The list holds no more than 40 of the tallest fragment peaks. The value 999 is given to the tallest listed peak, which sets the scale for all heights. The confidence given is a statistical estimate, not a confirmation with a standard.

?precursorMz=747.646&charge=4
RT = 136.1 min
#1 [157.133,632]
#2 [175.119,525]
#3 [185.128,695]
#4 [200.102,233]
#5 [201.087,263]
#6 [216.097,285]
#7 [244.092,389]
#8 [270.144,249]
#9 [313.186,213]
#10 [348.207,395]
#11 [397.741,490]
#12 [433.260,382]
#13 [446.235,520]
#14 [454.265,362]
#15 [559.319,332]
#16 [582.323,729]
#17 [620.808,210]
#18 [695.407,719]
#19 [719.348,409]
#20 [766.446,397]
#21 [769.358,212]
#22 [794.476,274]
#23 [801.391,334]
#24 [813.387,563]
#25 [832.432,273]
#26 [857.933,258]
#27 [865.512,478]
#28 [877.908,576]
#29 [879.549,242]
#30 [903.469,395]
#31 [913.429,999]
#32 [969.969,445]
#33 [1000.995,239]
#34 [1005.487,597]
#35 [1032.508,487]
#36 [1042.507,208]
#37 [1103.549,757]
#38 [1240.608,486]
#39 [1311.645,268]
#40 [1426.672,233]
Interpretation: IAPATLAQLVALAEAQDAHAEALC[Carbamidomethyl]LGVDR
Assignment confidence: 98%
Lower-ranked matches: none close
Chemical formula: C129H215N37O42S; Protein: Universal stress protein family protein (SPO3527, Q5LMN6); Residues: 15-43
Peak labels: 913.429 y17++ | 1103.549 y10 | 582.323 int. PATLAQ | 185.128 b2 | 157.133 a2 | 1005.487 y19++ | 877.908 y16++ | 813.387 y15++ | 175.119 y1 | 446.235 y4 | 1032.508 y9 | 1240.608 y11 | 969.969 y18++ | 719.348 y6 | 766.446 b8 | 903.469 y8 | 244.092 int. QD | 454.265 b5 | 559.319 y5 | 216.097 int. QD-CO | 832.432 y7 | 1311.645 y12 | 201.087 int. AE | 270.144 int. PAT | 200.102 int. AQ | 1426.672 y13 | 313.186 int. LAQ | 769.358 y14-NH3++ | 620.808 y11++

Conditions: Organisms in this study: Alteromonas macleodii and Ruegeria pomeroyi DSS-3. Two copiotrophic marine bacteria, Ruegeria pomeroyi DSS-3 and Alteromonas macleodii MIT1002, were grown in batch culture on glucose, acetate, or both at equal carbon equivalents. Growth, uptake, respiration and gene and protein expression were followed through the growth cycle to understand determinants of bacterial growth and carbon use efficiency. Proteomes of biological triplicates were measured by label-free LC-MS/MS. Cleaved with trypsin. Instrument of acquisition: Orbitrap Fusion.